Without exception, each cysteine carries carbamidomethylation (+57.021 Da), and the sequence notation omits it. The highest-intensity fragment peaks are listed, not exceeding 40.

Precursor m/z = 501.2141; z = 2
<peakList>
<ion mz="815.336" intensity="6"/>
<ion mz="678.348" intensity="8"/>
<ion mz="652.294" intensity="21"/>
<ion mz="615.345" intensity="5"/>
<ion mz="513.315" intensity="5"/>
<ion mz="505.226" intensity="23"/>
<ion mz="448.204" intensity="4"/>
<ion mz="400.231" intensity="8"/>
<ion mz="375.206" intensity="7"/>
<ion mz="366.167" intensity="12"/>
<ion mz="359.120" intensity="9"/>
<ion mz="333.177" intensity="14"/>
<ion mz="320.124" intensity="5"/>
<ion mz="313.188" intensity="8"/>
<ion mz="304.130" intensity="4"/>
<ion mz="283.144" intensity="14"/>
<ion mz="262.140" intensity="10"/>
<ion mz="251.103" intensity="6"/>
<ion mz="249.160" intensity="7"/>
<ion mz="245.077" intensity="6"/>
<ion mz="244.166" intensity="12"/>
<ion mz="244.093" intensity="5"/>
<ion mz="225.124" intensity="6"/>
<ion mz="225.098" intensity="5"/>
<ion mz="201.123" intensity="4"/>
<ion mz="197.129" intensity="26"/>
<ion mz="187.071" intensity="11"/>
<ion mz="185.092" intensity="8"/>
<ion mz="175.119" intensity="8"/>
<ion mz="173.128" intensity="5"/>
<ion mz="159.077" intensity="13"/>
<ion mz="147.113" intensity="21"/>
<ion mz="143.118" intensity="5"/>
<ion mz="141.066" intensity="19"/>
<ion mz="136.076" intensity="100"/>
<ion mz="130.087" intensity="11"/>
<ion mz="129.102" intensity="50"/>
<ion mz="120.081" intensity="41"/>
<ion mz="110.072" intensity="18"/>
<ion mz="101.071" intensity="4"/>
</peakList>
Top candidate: ADYFGDADK [99%]
Modifications: none | Monoisotopic mass: 1000.4138 Da | Precursor error: -0.1 ppm | Share of listed intensity explained: 61% | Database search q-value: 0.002 | Measured neutral mass: 1000.414 Da | Termini: one end was not made by the enzyme | Stretches of unproven order: A1-D2
Interpreted peaks: immonium F = 120.08, y1-18 = 129.10, y1-17 = 130.09, immonium Y = 136.08, y1 = 147.11, a2 = 159.08, b2 = 187.07, int(GDA) = 244.09, y2 = 262.14, int(FGD) = 320.12, y3 = 333.18, int(GDAD) = 359.12, y4 = 448.20, y5 = 505.23, y6 = 652.29

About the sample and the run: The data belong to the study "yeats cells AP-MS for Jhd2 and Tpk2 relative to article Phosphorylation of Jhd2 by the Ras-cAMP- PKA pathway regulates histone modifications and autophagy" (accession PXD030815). Organism: Saccharomyces cerevisiae. Sample conditions: material: affinity-purified protein complexes from cell lysate; medium: YPD rich medium; time: grown to OD600 1.0; extract: anti-FLAG or IgG bead affinity purification, on-bead trypsin digest. Cleavage enzyme: trypsin. Which instrument and fragmentation? Q Exactive HF and HCD.